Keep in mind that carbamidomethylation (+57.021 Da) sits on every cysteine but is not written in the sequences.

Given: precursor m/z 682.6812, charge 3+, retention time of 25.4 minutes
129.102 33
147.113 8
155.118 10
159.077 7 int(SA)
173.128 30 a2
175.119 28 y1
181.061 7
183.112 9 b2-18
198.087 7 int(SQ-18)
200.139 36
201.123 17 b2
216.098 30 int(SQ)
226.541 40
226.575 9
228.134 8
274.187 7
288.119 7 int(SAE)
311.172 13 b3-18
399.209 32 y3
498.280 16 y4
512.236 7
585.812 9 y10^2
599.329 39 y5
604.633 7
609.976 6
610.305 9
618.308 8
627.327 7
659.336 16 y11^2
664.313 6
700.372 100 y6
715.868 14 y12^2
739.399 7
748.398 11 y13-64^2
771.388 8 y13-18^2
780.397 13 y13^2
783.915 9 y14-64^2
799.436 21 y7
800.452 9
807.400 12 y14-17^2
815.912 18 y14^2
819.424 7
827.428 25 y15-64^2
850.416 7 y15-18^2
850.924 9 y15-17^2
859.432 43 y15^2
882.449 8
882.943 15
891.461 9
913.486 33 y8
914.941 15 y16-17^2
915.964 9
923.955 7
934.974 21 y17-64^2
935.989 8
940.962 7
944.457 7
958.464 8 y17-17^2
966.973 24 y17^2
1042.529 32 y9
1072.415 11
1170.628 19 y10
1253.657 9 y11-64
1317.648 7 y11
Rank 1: LSQSAELM[+15.9949]KENVTTVSHR
Match confidence: high, 99%
Elemental formula: C84H144N26O31S; Intensity explained: 70%; Cleavages seen: 16 of 17; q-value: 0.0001; Source protein: Methyl-accepting chemotaxis protein (Ferpe_0367, H9UAG4); Location: 429-446; Taxon: Fervidobacterium pennivorans

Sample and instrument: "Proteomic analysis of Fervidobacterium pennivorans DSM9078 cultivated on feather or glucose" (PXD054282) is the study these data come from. Organism of origin: Fervidobacterium pennivorans DSM 9078. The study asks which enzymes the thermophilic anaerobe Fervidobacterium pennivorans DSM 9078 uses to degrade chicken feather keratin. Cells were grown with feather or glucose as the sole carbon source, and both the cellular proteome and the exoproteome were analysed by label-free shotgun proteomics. The protein sample was treated with trypsin for digestion. Data acquired on Orbitrap Exploris 480.